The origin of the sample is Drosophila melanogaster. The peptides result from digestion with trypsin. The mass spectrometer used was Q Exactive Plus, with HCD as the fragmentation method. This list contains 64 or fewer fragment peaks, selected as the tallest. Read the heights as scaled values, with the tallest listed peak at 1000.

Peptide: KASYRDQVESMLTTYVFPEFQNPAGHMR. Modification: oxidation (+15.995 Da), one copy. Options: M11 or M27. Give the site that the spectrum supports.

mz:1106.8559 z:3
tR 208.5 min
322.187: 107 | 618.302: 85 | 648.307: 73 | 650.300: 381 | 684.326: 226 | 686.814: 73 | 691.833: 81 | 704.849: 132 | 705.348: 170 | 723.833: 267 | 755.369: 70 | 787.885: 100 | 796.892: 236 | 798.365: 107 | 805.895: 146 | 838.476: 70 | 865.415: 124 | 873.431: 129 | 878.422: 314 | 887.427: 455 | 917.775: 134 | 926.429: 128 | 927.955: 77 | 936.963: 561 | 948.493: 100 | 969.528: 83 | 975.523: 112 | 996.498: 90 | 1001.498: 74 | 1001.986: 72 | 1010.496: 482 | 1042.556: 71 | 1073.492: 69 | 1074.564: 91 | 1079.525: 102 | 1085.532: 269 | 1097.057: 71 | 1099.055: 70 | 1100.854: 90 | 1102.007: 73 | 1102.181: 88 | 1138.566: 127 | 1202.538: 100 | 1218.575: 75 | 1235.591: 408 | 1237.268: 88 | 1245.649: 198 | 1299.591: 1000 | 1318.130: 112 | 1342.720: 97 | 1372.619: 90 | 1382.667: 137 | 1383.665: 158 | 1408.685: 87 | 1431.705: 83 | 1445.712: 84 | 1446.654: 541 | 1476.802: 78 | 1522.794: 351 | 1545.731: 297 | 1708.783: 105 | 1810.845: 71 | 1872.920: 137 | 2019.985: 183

b16²⁺ at 936.963, b17²⁺ at 1010.496 and y12 at 1446.654 can be explained by M27 but not by M11. Modified at M27: KASYRDQVESMLTTYVFPEFQNPAGHM[Oxidation]R.

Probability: 0.99
Fragment assignments:
618.302 → y11-CH4SO²⁺
648.307 → b11²⁺
650.300 → y11²⁺
684.326 → y6
691.833 → y12-CH4SO²⁺
704.849 → b12²⁺
705.348 → b12²⁺ M+1
723.833 → y12²⁺
755.369 → b13²⁺
796.892 → b14-H2O²⁺
798.365 → y7
805.895 → b14²⁺
878.422 → b15-H2O²⁺
887.427 → b15²⁺
926.429 → y8
927.955 → b16-H2O²⁺
936.963 → b16²⁺
948.493 → b8
1001.498 → b17-H2O²⁺
1001.986 → b17-NH3²⁺
1010.496 → b17²⁺
1073.492 → y9
1085.532 → precursor-CH4SO³⁺
1100.854 → precursor-H2O³⁺
1202.538 → y10
1235.591 → y21²⁺
1299.591 → y11
1318.130 → b22²⁺
1382.667 → y12-CH4SO
1383.665 → y12-CH4SO M+1
1408.685 → b12
1446.654 → y12
1545.731 → y13
1708.783 → y14
1872.920 → b16
2019.985 → b17